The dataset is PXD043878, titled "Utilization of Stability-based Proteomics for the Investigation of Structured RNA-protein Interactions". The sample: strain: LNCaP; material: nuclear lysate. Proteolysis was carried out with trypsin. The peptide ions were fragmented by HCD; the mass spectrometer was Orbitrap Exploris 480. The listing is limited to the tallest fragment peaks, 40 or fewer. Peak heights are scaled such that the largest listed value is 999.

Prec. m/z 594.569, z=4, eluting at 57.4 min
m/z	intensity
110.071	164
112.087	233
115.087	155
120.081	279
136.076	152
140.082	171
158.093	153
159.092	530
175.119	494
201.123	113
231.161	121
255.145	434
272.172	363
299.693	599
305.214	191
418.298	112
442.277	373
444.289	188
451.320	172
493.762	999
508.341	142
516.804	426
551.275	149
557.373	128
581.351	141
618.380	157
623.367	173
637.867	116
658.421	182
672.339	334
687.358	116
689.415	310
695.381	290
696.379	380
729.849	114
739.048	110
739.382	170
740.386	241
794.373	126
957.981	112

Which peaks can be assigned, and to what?
112.087 -> immonium R-NH3; 158.093 -> y1-NH3; 159.092 -> immonium W; 175.119 -> y1; 231.161 -> b1++; 255.145 -> y2-NH3; 272.172 -> y2; 299.693 -> y5++; 305.214 -> whole tag; 442.277 -> y4; 493.762 -> y8++; 516.804 -> b6++; 551.275 -> y9++; 557.373 -> b2-NH3; 581.351 -> y5-NH3; 637.867 -> b8++; 658.421 -> b3-NH3; 672.339 -> y11++; 695.381 -> b9++; 696.379 -> y6-NH3; 729.849 -> y12++; 794.373 -> y13++; 957.981 -> y16++

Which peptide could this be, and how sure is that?
* [TMTpro]-RLTLEDLEDSWDRGIPR | confident, 99%

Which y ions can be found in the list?
y1, y2, y4, y5, y8, y9, y11, y12, y13 and y16.

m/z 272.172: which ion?
Peak at m/z 272.172, assigned y2: the last 2 residues (PR), charge 1+.